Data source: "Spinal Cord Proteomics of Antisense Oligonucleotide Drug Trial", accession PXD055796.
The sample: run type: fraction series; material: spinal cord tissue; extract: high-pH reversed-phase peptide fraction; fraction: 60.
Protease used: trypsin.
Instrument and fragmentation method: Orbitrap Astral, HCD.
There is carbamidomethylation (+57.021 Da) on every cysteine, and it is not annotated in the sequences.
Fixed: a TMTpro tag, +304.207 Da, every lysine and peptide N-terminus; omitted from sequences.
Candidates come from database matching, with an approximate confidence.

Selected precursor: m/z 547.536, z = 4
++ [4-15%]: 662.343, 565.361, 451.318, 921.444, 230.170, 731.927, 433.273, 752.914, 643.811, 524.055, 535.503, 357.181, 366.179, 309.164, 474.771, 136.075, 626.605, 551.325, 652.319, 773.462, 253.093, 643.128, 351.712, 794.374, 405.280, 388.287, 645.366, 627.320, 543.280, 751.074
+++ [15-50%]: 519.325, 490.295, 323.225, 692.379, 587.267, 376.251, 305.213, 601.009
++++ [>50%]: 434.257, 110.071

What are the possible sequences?
QDNCVHDLQAHNK
Assignment confidence: 0.99

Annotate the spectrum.
| m/z | ion |
|---|---|
| 110.07 | H immonium |
| 587.27 | b7++ |
| 305.21 | tag ion |
| 662.34 | b3+ |
| 565.36 | y2+ |
| 451.32 | y1+ |
| 921.44 | b5+ |
| 433.27 | b1+ |
| 643.81 | b8++ |
| 366.18 | internal-HDL |
| 773.46 | y4+ |
| 351.71 | y3++ |
| 405.28 | a1+ |
| 543.28 | prec-NH3++++ |

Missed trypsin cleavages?
No missed cleavages.

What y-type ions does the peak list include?
y1, y2, y3 and y4.

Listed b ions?
b1, b3, b5, b7 and b8.

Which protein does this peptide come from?
F-box-like/WD repeat-containing protein TBL1XR1 (TBL1XR1, Q9BZK7), residues 380 to 392.